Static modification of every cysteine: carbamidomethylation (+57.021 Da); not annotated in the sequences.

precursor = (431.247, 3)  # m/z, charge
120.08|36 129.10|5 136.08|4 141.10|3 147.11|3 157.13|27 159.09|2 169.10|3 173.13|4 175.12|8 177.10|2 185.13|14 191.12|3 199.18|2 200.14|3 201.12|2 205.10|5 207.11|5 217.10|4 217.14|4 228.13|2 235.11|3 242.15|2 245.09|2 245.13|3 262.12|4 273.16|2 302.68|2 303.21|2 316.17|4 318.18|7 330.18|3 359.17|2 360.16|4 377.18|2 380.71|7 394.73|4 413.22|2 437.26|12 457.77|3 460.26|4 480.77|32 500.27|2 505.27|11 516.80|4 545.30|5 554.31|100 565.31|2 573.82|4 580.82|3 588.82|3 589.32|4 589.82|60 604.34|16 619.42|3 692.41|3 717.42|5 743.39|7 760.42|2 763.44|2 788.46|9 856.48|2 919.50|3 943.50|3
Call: LAFSLGSVWRR - high
Modifications: none; Cleavages seen: 6 of 10; Protein match: Retinal dehydrogenase 2 (Aldh1a2, Q62148); Residues: 86-96; Taxon: Mus musculus; Precursor neutral mass: 1290.719 Da
Fragment assignments: F immonium at 120.08, a2+ at 157.13, W immonium at 159.09, SL-CO internal at 173.13, y1+ at 175.12, b2+ at 185.13, SL internal at 201.12, FS-CO internal at 207.11, FS-H2O internal at 217.10, FS internal at 235.11, y6++ at 380.71, y7++ at 437.26, y8++ at 480.77, y3-NH3+ at 500.27, y9-H2O++ at 545.30, y9++ at 554.31, y10-H2O++ at 580.82, y10++ at 589.82, y6-NH3+ at 743.39, y6+ at 760.42, y7-NH3+ at 856.48, b9-H2O+ at 943.50

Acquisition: Sample: Mus musculus. Adult mouse testis lysate in nondenaturing buffer; IP with anti-SMG6, anti-SMG7 or rabbit IgG on Dynabeads Protein G; washed; nanoLC (C18, 30 min gradient) Orbitrap MS with HCD data-dependent acquisition. Recorded for this sample: material: chromatoid body from testis; genotype: control (Smg6 floxed, Ngn3-Cre negative); extract: DDX4 immunoprecipitation (chromatoid body isolation). The enzyme used for digestion was trypsin. Instrument = LTQ Orbitrap Elite; fragmentation = HCD.